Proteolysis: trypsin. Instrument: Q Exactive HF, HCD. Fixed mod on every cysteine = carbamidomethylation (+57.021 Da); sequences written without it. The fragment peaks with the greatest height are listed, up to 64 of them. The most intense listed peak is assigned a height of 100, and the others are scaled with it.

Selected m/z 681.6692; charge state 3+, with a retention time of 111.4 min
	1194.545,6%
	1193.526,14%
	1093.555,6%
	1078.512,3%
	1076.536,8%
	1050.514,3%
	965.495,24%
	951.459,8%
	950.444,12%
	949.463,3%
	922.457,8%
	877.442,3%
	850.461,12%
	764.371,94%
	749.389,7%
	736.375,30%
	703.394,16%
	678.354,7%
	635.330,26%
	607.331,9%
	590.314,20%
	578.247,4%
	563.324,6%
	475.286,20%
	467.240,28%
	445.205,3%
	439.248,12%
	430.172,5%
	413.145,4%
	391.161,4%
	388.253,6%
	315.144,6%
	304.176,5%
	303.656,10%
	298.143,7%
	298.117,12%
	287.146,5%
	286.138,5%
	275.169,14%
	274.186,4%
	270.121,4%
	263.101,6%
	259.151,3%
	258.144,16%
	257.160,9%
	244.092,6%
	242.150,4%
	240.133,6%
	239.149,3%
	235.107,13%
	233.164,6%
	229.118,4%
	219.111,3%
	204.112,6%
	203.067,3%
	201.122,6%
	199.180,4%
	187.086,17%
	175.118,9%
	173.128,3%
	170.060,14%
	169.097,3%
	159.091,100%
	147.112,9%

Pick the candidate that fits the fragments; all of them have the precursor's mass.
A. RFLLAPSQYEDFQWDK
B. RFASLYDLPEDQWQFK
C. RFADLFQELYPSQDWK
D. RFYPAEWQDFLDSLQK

D (RFYPAEWQDFLDSLQK). Count of matched b and y ions: 2 for A, 3 for B, 2 for C and 16 for D.

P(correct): 0.99
Assigned peaks: y_1 (147.112), y_2 (275.169), y_3 (388.253), y_4 (475.286), y_5 (590.314), y_6 (703.394), y_7 (850.461), y_8 (965.495), y_9 (1093.555), b_2 (304.176), b_3 (467.240), b_5 (635.330), b_6 (764.371), b_7 (950.444), b_8 (1078.512), b_9 (1193.526), y_2-H2O (257.160), y_2-NH3 (258.144), y_9-NH3 (1076.536), b_2-NH3 (287.146), a_3 (439.248), a_5 (607.331), a_6 (736.375), a_7 (922.457), a_8 (1050.514), int. PA (169.097), int. SL-CO (173.128), int. SL (201.122), int. DS (203.067), int. LD (229.118), int. DF-CO (235.107), int. LQ (242.150), int. QD (244.092), int. DF (263.101), int. WQ (315.144), int. QDF (391.161), int. WQD (430.172), Imm-W (159.091)